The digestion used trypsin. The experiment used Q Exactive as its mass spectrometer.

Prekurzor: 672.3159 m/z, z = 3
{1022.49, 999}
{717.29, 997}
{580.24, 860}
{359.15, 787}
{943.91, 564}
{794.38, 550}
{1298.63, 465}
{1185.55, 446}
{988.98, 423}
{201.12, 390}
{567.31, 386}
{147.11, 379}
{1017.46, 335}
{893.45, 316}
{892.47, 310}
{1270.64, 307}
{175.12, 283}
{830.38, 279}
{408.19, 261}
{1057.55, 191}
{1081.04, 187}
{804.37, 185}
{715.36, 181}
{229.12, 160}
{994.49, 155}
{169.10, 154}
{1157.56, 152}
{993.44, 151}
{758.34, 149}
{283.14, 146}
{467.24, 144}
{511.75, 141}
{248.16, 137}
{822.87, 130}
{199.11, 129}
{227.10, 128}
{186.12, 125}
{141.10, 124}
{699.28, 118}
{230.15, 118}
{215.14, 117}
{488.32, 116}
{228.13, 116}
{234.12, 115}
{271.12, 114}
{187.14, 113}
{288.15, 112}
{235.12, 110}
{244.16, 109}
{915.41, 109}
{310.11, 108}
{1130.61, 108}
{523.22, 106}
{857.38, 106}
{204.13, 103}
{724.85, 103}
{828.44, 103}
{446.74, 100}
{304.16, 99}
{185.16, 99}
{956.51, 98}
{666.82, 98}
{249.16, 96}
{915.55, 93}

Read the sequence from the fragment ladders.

The neutral mass calculated from the precursor m/z 672.3159 and charge 3+ is 2013.926 Da.

Series: y; read from: C-terminus; start: water plus a proton (19.018):
y1 147.11: +128.09 = K
y2 248.16: +101.05 = T
y3 408.19: +160.03 = C(+57.02)
y4 523.22: +115.03 = D
y5 580.24: +57.02 = G
y6 717.29: +137.05 = H
y7 830.38: +113.09 = L/I
y8 993.44: +163.06 = Y
Taking the last y ion from MH+ leaves 1021.49 = an open gap

The b series goes from the N-terminus, and its starting value is a proton (1.007):
b 467.24: +466.23 = an open gap
b 794.38: +327.14 = an open gap
b 893.45: +99.07 = V
b 1022.49: +129.04 = E
b 1185.55: +163.06 = Y
b 1298.63: +113.08 = L/I

What the steps support is [gap 466.23][gap 327.14]VEYLHGDC[Carbamidomethyl]TK; they leave the rest open. Any L could be I.

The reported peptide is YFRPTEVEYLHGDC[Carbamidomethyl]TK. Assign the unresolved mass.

466.23 Da is YFR, whose residues add up to 466.233.
327.14 Da is PTE, whose residues add up to 327.143.
The whole peptide comes to 2013.925 Da, against 2013.926 measured.

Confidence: 0.99
Peaks accounted for: y_1 147.11 | int. PT 199.11 | int. EV-CO 201.12 | int. EV 229.12 | y_2-H2O 230.15 | b_3 2+ 234.12 | y_2 248.16 | a_2 283.14 | int. HGD 310.11 | y_6 2+ 359.15 | y_3 408.19 | b_3 467.24 | b_8 2+ 511.75 | y_4 523.22 | y_5 580.24 | y_6-H2O 699.28 | y_6 717.29 | b_6 794.38 | b_13 2+ 804.37 | y_7 830.38 | b_7 893.45 | y_8 993.44 | b_8 1022.49 | a_9 1157.56 | b_9 1185.55 | a_10 1270.64 | b_10 1298.63